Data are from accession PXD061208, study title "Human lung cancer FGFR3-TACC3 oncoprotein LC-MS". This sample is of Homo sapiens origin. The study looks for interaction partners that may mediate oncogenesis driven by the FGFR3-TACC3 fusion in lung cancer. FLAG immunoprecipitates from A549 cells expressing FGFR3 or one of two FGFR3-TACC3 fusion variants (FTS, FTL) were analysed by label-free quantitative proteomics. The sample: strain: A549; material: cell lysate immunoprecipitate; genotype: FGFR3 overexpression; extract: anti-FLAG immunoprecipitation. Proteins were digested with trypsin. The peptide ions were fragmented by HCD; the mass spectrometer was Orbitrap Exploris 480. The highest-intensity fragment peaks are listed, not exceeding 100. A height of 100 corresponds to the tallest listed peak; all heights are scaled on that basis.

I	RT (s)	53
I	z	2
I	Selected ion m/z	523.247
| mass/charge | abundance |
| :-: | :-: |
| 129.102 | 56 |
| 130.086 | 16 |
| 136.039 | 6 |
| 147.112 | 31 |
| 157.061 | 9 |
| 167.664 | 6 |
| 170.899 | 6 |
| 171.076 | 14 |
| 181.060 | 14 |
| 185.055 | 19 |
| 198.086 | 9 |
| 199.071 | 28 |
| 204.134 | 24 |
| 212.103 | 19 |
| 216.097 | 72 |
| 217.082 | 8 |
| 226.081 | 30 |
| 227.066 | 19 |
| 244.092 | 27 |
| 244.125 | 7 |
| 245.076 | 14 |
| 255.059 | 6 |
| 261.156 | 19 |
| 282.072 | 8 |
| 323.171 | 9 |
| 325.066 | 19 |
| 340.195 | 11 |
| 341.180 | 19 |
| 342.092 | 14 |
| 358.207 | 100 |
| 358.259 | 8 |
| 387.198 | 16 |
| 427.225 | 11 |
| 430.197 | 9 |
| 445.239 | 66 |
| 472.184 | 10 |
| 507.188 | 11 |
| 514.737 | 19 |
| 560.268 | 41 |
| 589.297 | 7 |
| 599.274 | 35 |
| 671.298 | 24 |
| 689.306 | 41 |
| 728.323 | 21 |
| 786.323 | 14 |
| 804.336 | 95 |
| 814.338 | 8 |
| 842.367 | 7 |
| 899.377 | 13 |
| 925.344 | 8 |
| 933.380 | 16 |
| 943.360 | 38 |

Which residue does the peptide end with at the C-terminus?
Lysine (K)

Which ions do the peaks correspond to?
147.11 y1; 204.13 y2; 387.20 b3; 599.27 b5; 728.32 b6; 842.37 b7; 899.38 b8; 129.10 y1-H2O; 130.09 y1-NH3; 430.20 y4-NH3; 514.74 parent-NH3 2+

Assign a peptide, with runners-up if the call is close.
1) RETPDENGK, 0.98
Apparently also in the isolation window: NEDEDSPNK (2+), giving 244.09 b2; 261.16 y2; 358.21 y3; 445.24 y4; 560.27 y5; 689.31 y6; 804.34 y7; 933.38 y8